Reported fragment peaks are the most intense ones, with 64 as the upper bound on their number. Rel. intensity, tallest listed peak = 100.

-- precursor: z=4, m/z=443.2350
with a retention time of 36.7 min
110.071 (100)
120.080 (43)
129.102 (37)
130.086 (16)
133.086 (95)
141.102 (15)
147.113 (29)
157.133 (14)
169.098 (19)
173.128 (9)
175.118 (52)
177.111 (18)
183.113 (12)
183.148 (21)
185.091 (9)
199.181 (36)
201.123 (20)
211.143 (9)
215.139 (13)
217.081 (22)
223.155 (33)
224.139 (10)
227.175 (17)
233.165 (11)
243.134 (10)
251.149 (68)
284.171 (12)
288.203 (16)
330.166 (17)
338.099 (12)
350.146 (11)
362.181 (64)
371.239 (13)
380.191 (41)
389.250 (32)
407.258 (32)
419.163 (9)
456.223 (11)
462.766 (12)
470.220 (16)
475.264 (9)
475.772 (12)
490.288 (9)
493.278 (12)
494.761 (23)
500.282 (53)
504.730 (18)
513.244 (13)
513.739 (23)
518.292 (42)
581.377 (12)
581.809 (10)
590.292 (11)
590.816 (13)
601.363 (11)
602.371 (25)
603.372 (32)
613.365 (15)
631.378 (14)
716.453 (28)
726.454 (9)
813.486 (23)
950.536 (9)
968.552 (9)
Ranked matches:
#1 HLEIN(-nh3)PDHSIIETLR 90%
Chemical formula: C78H124N22O25
Mass error: +0.1 ppm
Backbone bonds with an ion: 12 of 14
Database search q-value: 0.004
From protein: Heat shock protein HSP 90-alpha (HSP90AA1, P07900)
Location: 633-647
Protein's organism: Homo sapiens
Order taken from the database: H1-L2, P6-D7
Ion assignments:
* 175.118 = y1
* 288.203 = y2
* 389.250 = y3
* 518.292 = y4
* 631.378 = y5
* 968.552 = y8
* 590.816 = y10^2+
* 251.149 = b2
* 380.191 = b3
* 493.278 = b4
* 590.292 = b5
* 470.220 = b8^2+
* 513.739 = b9^2+
* 371.239 = y3-18
* 500.282 = y4-18
* 613.365 = y5-18
* 726.454 = y6-18
* 813.486 = y7-18
* 950.536 = y8-18
* 475.772 = y8-18^2+
* 581.809 = y10-18^2+
* 362.181 = b3-18
* 475.264 = b4-18
* 504.730 = b9-18^2+
* 223.155 = a2
* 173.128 = int. SI-28
* 183.113 = int. SI-18
* 199.181 = int. II-28
* 201.123 = int. SI
* 215.139 = int. TL
* 227.175 = int. II
* 243.134 = int. LE
* 350.146 = int. PDH
* 110.071 = immonium H

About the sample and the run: The material is from Homo sapiens. Sample conditions: strain: A549; material: cell lysate immunoprecipitate; genotype: FGFR3 overexpression; extract: anti-FLAG immunoprecipitation. Digested with trypsin. Instrument: Orbitrap Exploris 480 (fragmentation by HCD).